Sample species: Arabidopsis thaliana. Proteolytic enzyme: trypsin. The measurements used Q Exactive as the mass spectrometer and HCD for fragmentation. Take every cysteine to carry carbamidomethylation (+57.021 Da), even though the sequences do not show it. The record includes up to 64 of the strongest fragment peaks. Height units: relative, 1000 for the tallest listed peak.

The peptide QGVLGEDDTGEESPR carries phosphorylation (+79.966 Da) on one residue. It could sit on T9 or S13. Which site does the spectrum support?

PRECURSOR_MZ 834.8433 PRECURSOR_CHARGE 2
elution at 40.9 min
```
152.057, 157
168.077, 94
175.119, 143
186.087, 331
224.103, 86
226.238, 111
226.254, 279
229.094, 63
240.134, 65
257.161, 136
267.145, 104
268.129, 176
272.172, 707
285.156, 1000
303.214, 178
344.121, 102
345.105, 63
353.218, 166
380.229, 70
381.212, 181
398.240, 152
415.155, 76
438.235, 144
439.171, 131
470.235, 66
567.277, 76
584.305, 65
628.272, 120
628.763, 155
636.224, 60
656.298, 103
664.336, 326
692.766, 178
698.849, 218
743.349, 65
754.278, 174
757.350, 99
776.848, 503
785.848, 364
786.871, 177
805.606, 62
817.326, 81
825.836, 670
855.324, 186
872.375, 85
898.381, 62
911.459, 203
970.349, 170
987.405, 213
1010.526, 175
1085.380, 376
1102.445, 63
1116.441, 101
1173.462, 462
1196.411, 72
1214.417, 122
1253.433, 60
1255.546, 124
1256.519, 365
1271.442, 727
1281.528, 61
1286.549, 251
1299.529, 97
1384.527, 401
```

y3+ at 439.171 and y6+ at 754.278: consistent with S13, not with T9. The modification lies on S13, hence QGVLGEDDTGEES(ph)PR.

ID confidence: 99%
Fragment annotation: 168.077 b2-H2O+ | 175.119 y1+ | 186.087 b2+ | 257.161 a3+ | 267.145 b3-H2O+ | 268.129 b3-NH3+ | 272.172 y2+ | 285.156 b3+ | 380.229 b4-H2O+ | 381.212 b4-NH3+ | 398.240 b4+ | 438.235 b5-NH3+ | 439.171 y3+ | 470.235 y4-H3PO4+ | 567.277 b6-NH3+ | 584.305 b6+ | 636.224 y11++ | 656.298 y6-H3PO4+ | 692.766 y12++ | 754.278 y6+ | 757.350 y7-H3PO4+ | 785.848 p-H3PO4++ | 825.836 p-H2O++ | 855.324 y7+ | 872.375 y8-H3PO4+ | 898.381 b9-NH3+ | 970.349 y8+ | 987.405 y9-H3PO4+ | 1085.380 y9+ | 1116.441 y10-H3PO4+ | 1173.462 y11-H3PO4+ | 1196.411 y10-H2O+ | 1214.417 y10+ | 1253.433 y11-H2O+ | 1271.442 y11+ | 1286.549 y12-H3PO4+ | 1299.529 b13-H3PO4+ | 1384.527 y12+